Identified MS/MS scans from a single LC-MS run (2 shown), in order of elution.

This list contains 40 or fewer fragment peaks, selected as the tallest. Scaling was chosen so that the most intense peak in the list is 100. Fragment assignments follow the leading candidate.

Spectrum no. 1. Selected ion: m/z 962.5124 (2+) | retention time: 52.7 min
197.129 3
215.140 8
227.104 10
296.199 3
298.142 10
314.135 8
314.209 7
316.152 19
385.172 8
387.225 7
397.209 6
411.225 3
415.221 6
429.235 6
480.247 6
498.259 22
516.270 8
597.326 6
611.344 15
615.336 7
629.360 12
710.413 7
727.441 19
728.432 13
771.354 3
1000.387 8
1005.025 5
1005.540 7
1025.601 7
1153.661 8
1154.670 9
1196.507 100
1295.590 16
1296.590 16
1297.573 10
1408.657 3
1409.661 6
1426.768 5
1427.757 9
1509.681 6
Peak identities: b_2 227.104, b_3 314.135, y_3-17 314.209, internal PALD 397.209, y_4-17 429.235, b_5-18 480.247, b_5 498.259, y_7-17 710.413, y_7 727.441, b_8 771.354, y_11 1025.601, y_13 1153.661, y_13 13C 1154.670, y_16 1426.768
Potential peptides: {"PESLASGEGAGAGLPALDLAK": "90%"}
Modified residues: none; Calculated mass: 1922.9949 Da; Intensity explained: 28%; Taxon: Homo sapiens

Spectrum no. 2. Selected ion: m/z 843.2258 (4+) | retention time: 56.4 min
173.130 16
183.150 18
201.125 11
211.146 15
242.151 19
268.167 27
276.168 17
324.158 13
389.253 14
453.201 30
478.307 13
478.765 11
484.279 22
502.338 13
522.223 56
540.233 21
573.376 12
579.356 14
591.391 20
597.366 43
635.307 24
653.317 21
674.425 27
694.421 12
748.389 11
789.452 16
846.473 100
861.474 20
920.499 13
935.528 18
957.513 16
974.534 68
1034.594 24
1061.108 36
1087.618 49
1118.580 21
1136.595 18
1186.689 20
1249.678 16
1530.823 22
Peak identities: internal SL-28 173.130, internal LP-28 183.150, internal SL 201.125, internal LP 211.146, b_2 242.151, internal PLG 268.167, y_2 276.168, internal PPE 324.158, y_3 389.253, internal PPEE 453.201, internal PLGPL 478.307, y_9-18^2 478.765, b_4 484.279, y_4 502.338, internal PPEES 540.233, y_5 573.376, b_5-18 579.356, internal PLGPLL 591.391, b_5 597.366, internal PPEESL 653.317, y_6 674.425, b_6 694.421, y_7 789.452, y_8 846.473, y_9-17 957.513, y_9 974.534, y_21^2 1061.108, y_10 1087.618, b_10-18 1118.580, b_10 1136.595, y_11 1186.689, b_11 1249.678, y_15 1530.823
Potential peptides: {"QLLELPPEESLPLGPLLGDTAVIQGDTALITR": "98%"}
Modified residues: none; Calculated mass: 3368.8443 Da; Intensity explained: 83%; Taxon: Homo sapiens

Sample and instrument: This one is from Homo sapiens. Spectra were acquired by HCD fragmentation.